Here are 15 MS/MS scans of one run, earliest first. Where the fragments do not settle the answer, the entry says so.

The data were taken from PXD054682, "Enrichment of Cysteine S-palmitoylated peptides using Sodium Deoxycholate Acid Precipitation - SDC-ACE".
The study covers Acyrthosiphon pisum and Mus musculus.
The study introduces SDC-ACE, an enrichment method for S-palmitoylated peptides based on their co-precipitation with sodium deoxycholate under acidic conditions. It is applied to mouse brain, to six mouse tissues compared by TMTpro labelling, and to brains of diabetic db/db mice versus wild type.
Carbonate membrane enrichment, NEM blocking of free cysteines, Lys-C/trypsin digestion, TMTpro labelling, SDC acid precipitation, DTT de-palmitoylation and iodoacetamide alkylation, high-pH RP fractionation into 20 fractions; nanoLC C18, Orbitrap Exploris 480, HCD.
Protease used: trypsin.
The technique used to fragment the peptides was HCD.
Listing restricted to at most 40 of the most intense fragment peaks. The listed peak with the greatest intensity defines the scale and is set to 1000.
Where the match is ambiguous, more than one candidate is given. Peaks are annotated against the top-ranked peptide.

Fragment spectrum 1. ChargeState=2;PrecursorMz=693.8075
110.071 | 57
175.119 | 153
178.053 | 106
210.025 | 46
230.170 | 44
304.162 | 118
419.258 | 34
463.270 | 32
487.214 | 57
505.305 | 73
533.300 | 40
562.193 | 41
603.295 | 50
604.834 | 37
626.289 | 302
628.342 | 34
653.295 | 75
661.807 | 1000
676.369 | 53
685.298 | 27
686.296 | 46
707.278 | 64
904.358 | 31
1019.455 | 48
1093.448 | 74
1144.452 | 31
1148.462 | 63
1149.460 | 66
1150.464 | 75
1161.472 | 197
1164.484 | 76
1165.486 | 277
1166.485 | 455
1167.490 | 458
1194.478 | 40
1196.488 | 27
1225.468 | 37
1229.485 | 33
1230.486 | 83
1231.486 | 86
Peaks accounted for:
175.119 → y1
304.162 → y2
419.258 → b1
505.305 → a2
533.300 → b2
661.807 → parent-64^2+
685.298 → parent-17^2+
707.278 → y5
904.358 → y7-64
1019.455 → b6-64
1194.478 → b7-18
Best match: (tmtpro)-NNM(ox)NC(cam)EER
ID confidence: 90%
Alternative assignments: none close
Calculated monoisotopic mass: 1385.5988 Da
Precursor error: +1.2 ppm
Share of listed intensity explained: 35%
Bonds covered: 5 of 7
Measured neutral mass: 1385.600 Da

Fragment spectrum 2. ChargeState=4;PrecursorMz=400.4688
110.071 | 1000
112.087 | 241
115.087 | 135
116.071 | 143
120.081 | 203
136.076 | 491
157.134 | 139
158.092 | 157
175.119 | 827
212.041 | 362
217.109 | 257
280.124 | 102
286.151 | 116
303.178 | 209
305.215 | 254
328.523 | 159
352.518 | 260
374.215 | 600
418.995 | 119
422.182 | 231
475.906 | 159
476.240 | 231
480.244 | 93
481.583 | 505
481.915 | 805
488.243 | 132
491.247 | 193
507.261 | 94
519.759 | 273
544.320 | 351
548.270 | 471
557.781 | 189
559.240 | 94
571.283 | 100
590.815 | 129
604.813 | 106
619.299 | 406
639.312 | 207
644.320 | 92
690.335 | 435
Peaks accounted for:
112.087 → immonium R-17
136.076 → immonium Y
158.092 → y1-17
175.119 → y1
286.151 → y2-17
303.178 → y2
305.215 → whole tag
352.518 → b5^3+
374.215 → y3
488.243 → y8^2+
519.759 → b5-17^2+
544.320 → y5
548.270 → b6-17^2+
557.781 → y9-17^2+
604.813 → b7-17^2+
Best match: (tmtpro)-YRC(cam)RDGLAQR
ID confidence: 99%
Alternative assignments: none close
Calculated monoisotopic mass: 1597.8432 Da
Precursor error: +1.8 ppm
Share of listed intensity explained: 42%
Bonds covered: 5 of 9
Measured neutral mass: 1597.846 Da

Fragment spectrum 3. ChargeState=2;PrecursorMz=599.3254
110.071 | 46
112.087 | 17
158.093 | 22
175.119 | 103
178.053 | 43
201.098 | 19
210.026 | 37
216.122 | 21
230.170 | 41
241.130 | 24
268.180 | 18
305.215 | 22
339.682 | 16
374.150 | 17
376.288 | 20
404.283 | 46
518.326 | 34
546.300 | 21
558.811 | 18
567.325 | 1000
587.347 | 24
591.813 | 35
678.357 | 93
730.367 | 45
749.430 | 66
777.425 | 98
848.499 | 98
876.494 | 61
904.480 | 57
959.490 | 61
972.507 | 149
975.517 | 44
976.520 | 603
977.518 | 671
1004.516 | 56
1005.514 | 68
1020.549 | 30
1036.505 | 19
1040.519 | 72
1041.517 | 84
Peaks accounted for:
112.087 → immonium R-17
158.093 → y1-17
175.119 → y1
305.215 → whole tag
376.288 → a1
404.283 → b1
518.326 → b2
567.325 → parent-64^2+
678.357 → b3
730.367 → y6-64
749.430 → a4
777.425 → b4
848.499 → a5
876.494 → b5
1005.514 → b6-18
Best match: (tmtpro)-VNC(cam)VVM(ox)R
ID confidence: 90%
Alternative assignments: none close
Calculated monoisotopic mass: 1196.6330 Da
Precursor error: +2.7 ppm
Share of listed intensity explained: 45%
Bonds covered: 6 of 6
Measured neutral mass: 1196.636 Da

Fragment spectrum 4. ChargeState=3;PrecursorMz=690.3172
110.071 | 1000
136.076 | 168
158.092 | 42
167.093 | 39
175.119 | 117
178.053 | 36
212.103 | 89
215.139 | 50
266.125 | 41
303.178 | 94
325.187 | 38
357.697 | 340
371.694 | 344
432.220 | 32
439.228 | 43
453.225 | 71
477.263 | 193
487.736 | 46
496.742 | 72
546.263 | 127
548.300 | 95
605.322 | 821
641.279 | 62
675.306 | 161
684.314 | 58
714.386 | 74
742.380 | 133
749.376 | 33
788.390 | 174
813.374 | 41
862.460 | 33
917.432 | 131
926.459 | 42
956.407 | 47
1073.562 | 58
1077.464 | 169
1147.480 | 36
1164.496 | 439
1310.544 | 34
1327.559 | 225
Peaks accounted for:
110.071 → immonium H
136.076 → immonium Y
158.092 → y1-17
175.119 → y1
266.125 → int(AGH)
303.178 → y3
371.694 → b5^2+
432.220 → y4
453.225 → b6^2+
477.263 → b2
487.736 → b7-18^2+
496.742 → b7^2+
546.263 → y5
548.300 → b3
605.322 → b4
641.279 → b9^2+
675.306 → y6
684.314 → parent-18^3+
714.386 → a5
742.380 → b5
788.390 → y7
917.432 → y8
1077.464 → y9
1164.496 → y10
1310.544 → y11-17
1327.559 → y11
Best match: (tmtpro)-GDAGHYSC(cam)EIENEAGR
ID confidence: 99%
Alternative assignments: none close
Calculated monoisotopic mass: 2067.9241 Da
Precursor error: +2.8 ppm
Share of listed intensity explained: 84%
Bonds covered: 13 of 15
Measured neutral mass: 2067.930 Da

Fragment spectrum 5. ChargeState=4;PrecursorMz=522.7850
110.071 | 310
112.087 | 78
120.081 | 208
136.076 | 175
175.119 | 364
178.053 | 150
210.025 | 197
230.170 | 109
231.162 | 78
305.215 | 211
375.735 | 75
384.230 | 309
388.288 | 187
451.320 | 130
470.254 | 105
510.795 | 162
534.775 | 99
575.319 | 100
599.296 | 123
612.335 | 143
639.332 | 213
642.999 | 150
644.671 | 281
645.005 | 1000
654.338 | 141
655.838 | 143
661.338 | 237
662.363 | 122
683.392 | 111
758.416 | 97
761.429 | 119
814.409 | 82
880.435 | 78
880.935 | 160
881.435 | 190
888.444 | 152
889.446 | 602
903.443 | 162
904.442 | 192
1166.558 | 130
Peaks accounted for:
112.087 → immonium R-17
175.119 → y1
231.162 → b1^2+
305.215 → whole tag
384.230 → y3^2+
470.254 → y5^2+
510.795 → b6^2+
534.775 → y6^2+
575.319 → b7^2+
599.296 → y7^2+
655.838 → y8^2+
661.338 → b9^2+
662.363 → b3-17
761.429 → b4-17
814.409 → y11^2+
Best match: (tmtpro)-RMSVIEEGDC(cam)K(tmtpro)R
ID confidence: 99%
Alternative assignments: none close
Calculated monoisotopic mass: 2087.1113 Da
Precursor error: -0.2 ppm
Share of listed intensity explained: 30%
Bonds covered: 7 of 11
Measured neutral mass: 2087.111 Da

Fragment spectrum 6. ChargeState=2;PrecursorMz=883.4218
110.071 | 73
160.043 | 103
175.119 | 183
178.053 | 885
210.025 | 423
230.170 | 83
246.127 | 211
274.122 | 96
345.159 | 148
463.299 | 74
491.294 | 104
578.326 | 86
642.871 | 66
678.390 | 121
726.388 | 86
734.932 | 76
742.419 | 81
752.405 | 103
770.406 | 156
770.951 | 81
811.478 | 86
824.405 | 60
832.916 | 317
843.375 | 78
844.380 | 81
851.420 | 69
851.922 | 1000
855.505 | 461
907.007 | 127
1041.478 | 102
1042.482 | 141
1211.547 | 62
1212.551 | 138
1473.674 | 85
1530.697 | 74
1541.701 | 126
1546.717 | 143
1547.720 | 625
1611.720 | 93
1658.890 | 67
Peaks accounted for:
175.119 → y1
463.299 → a1
491.294 → b1
578.326 → b2
843.375 → y7
844.380 → y7 M+1
851.420 → parent-64^2+
1041.478 → y9
1211.547 → y11-64
Best match: (tmtpro)-WSM(ox)PTPEC(cam)QPGR
ID confidence: 90%
Alternative assignments: none close
Calculated monoisotopic mass: 1764.8248 Da
Precursor error: +2.4 ppm
Share of listed intensity explained: 12%
Bonds covered: 5 of 11
Measured neutral mass: 1764.829 Da

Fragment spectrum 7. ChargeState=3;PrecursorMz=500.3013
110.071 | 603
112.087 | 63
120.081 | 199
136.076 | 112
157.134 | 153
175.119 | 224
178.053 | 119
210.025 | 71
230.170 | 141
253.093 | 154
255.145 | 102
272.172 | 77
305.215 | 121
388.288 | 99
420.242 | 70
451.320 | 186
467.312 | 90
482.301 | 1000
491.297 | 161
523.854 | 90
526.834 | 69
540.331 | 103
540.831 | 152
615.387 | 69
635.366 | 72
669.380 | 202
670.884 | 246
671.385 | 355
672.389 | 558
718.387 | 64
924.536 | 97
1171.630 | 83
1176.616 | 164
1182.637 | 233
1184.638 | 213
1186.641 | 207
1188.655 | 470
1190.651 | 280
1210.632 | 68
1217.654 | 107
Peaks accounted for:
112.087 → immonium R-17
120.081 → immonium F
175.119 → y1
255.145 → y2-17
272.172 → y2
305.215 → whole tag
420.242 → b1
491.297 → b3^2+
540.331 → y6^2+
540.831 → b4^2+
Best match: (tmtpro)-DEK(tmtpro)VFPR
ID confidence: 90%
Alternative assignments: none close
Calculated monoisotopic mass: 1497.8801 Da
Precursor error: +1.3 ppm
Share of listed intensity explained: 17%
Bonds covered: 5 of 6
Measured neutral mass: 1497.882 Da

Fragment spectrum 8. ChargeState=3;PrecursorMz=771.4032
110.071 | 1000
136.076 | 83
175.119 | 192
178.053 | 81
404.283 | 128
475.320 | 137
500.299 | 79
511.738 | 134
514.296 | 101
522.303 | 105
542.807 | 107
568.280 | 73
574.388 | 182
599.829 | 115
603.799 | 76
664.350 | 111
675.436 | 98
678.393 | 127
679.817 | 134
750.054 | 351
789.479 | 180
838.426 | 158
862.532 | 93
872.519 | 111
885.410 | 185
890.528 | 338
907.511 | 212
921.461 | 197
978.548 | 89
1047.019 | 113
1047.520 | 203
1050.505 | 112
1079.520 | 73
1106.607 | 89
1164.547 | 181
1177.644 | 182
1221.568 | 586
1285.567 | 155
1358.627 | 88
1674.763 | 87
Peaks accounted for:
110.071 → immonium H
175.119 → y1
511.738 → b6^2+
568.280 → b7^2+
603.799 → b8^2+
885.410 → b5
907.511 → y8
978.548 → y9
1106.607 → y10
1177.644 → y11
Best match: (tmtpro)-DFASC(cam)HLAQAPNHVVVSR
ID confidence: 90%
Alternative assignments: none close
Calculated monoisotopic mass: 2311.1816 Da
Precursor error: +2.7 ppm
Share of listed intensity explained: 33%
Bonds covered: 7 of 17
Measured neutral mass: 2311.188 Da
Looks chimeric with: (tmtpro)-VAVTGGTHGNEM(ox)C(cam)GVYLAR [z=3] - b2 475.320, y4 522.303, b3 574.388, b4 675.436, y6 678.393, b6 789.479, y7 838.426, b7 890.528, y11 1285.567

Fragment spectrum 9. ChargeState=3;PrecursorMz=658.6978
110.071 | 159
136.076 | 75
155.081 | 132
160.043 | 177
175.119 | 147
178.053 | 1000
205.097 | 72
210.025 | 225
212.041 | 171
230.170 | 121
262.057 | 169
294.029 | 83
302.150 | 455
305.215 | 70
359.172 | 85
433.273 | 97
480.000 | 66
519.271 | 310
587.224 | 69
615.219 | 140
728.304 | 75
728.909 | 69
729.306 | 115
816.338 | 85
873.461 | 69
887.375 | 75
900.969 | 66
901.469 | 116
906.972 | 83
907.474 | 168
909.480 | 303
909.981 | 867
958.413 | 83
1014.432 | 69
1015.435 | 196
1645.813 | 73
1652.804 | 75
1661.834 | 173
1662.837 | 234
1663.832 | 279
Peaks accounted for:
175.119 → y1
305.215 → whole tag
433.273 → b1
519.271 → y4
Best match: (tmtpro)-QFEQAK(tmtpro)DAC(cam)LR
ID confidence: 90%
Alternative assignments: none close
Calculated monoisotopic mass: 1973.0650 Da
Precursor error: +3.3 ppm
Share of listed intensity explained: 9%
Bonds covered: 3 of 10
Measured neutral mass: 1973.072 Da

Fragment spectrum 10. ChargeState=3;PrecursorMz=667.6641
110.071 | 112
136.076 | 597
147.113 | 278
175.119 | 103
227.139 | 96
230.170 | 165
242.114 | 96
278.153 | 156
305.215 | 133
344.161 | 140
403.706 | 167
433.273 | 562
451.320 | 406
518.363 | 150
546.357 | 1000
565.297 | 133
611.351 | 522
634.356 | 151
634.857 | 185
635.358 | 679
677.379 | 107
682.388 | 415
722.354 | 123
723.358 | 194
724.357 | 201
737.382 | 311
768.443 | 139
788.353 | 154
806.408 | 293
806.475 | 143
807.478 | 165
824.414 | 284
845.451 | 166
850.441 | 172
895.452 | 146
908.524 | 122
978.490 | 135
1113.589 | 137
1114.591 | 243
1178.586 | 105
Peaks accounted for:
136.076 → immonium Y
305.215 → whole tag
451.320 → y1
565.297 → b2
611.351 → y2
682.388 → y3
737.382 → b4
806.408 → b5-18
824.414 → b5
845.451 → y4
895.452 → b6
978.490 → b7-18
Best match: (tmtpro)-METASATC(cam)YAC(cam)K(tmtpro)
ID confidence: 99%
Alternative assignments: none close
Calculated monoisotopic mass: 1999.9663 Da
Precursor error: +2.1 ppm
Share of listed intensity explained: 37%
Bonds covered: 8 of 11
Measured neutral mass: 1999.970 Da

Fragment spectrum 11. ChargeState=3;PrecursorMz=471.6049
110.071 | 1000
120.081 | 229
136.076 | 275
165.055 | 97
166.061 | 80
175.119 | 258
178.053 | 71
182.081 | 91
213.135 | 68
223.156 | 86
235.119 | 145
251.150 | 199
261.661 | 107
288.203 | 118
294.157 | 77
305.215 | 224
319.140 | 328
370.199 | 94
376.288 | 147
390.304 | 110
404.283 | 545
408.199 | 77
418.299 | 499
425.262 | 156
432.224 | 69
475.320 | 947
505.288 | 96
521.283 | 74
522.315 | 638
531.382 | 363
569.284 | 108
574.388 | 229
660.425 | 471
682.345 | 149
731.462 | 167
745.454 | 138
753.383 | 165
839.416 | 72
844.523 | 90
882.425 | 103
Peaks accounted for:
110.071 → immonium H
175.119 → y1
213.135 → y3^2+
223.156 → int(HL-28)
235.119 → int(PH)
251.150 → int(HL)
261.661 → y4^2+
288.203 → y2
305.215 → whole tag
390.304 → a1
418.299 → b1
425.262 → y3
505.288 → y4-17
522.315 → y4
531.382 → b2
660.425 → b3
682.345 → y5
731.462 → b4
753.383 → y6
882.425 → y7
Best match: (tmtpro)-LLEAC(cam)PHLR
ID confidence: 99%
Alternative assignments: none close
Calculated monoisotopic mass: 1411.7930 Da
Precursor error: -0.1 ppm
Share of listed intensity explained: 57%
Bonds covered: 8 of 8
Measured neutral mass: 1411.793 Da

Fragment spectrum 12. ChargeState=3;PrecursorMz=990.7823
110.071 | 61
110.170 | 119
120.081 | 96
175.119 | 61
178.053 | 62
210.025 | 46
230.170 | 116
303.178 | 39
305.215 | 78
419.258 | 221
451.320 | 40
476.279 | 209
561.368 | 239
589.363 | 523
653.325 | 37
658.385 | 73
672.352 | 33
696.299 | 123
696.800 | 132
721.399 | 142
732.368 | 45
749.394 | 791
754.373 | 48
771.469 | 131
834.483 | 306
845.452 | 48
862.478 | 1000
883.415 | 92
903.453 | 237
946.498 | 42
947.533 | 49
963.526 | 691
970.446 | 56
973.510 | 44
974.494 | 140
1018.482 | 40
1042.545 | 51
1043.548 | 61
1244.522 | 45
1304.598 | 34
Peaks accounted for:
120.081 → immonium F
175.119 → y1
303.178 → y2
305.215 → whole tag
653.325 → b3
754.373 → b4
883.415 → b5
903.453 → y8
970.446 → b6
1018.482 → y9
1244.522 → b8
Best match: (tmtpro)-SC(cam)TTESC(cam)NFVLAM(ox)MDPTTTAEQR
ID confidence: 50%
Alternative assignments: (tmtpro)-SC(cam)TTESC(cam)NFVLAMM(ox)DPTTTAEQR, 40%
Measured neutral mass: 2969.325 Da

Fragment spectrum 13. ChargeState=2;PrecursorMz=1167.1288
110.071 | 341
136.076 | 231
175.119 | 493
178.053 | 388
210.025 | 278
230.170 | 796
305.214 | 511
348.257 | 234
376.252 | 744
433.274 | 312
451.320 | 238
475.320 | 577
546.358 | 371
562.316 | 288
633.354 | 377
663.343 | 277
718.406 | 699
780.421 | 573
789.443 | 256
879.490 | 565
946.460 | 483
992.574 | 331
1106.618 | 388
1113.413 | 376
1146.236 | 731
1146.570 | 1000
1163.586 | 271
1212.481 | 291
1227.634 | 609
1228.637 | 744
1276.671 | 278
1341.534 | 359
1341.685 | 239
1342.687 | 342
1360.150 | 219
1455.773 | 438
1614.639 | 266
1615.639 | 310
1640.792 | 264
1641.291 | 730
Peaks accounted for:
175.119 → y1
305.214 → whole tag
433.274 → b1
562.316 → b2
633.354 → b3
663.343 → y7
780.421 → b4
879.490 → b5
946.460 → y10
992.574 → b6
1106.618 → b7
1227.634 → y13
1228.637 → y13 M+1
1341.685 → y14
1342.687 → y14 M+1
Best match: (tmtpro)-QEAFVLNPAIGPEGLSGSSR
ID confidence: 99%
Alternative assignments: none close
Calculated monoisotopic mass: 2332.2348 Da
Precursor error: +3.5 ppm
Share of listed intensity explained: 38%
Bonds covered: 10 of 19
Measured neutral mass: 2332.243 Da

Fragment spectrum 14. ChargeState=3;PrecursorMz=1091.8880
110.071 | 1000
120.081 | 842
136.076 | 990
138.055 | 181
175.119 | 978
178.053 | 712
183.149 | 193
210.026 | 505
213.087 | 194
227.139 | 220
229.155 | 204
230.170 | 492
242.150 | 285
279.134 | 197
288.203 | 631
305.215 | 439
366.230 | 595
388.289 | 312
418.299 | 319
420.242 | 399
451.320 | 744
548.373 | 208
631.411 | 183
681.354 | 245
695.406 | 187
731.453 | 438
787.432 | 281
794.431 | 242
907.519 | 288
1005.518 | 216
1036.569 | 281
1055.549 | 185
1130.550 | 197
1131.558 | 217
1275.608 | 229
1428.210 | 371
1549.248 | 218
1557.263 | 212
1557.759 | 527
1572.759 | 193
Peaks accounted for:
120.081 → immonium F
136.076 → immonium Y
175.119 → y1
305.215 → whole tag
366.230 → y6^2+
420.242 → b1
681.354 → b3
731.453 → y6
794.431 → b4
907.519 → b5
1036.569 → b6
1055.549 → y9-17
Best match: (tmtpro)-DFNLLEQTETLGVGYGC(cam)PEDSLISRR
ID confidence: 90%
Alternative assignments: none close
Calculated monoisotopic mass: 3272.6308 Da
Precursor error: +3.5 ppm
Share of listed intensity explained: 39%
Bonds covered: 7 of 25
Measured neutral mass: 3272.642 Da

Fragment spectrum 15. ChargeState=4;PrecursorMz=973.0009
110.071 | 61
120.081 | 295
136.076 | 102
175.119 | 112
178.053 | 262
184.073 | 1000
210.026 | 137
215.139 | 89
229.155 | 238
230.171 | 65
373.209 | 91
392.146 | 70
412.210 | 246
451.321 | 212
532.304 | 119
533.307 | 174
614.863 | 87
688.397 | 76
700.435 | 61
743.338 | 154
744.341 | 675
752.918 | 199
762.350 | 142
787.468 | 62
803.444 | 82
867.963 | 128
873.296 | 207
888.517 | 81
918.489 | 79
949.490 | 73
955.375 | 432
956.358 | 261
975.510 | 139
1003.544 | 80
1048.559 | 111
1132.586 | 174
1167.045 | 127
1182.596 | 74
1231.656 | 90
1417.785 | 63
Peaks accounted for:
120.081 → immonium F
175.119 → y1
392.146 → int(EDF)
614.863 → b5^2+
688.397 → b6^2+
700.435 → y6
752.918 → b7^2+
787.468 → y7
803.444 → b8^2+
867.963 → b9^2+
888.517 → y8
918.489 → b10^2+
975.510 → b11^2+
1003.544 → y9
1132.586 → y10
1182.596 → b15^2+
1231.656 → y11
Best match: (tmtpro)-K(tmtpro)TQDFFETETNLGEDFFVEDTSGLLELR
ID confidence: 99%
Alternative assignments: none close
Calculated monoisotopic mass: 3887.9602 Da
Precursor error: +3.7 ppm
Share of listed intensity explained: 27%
Bonds covered: 15 of 27
Measured neutral mass: 3887.974 Da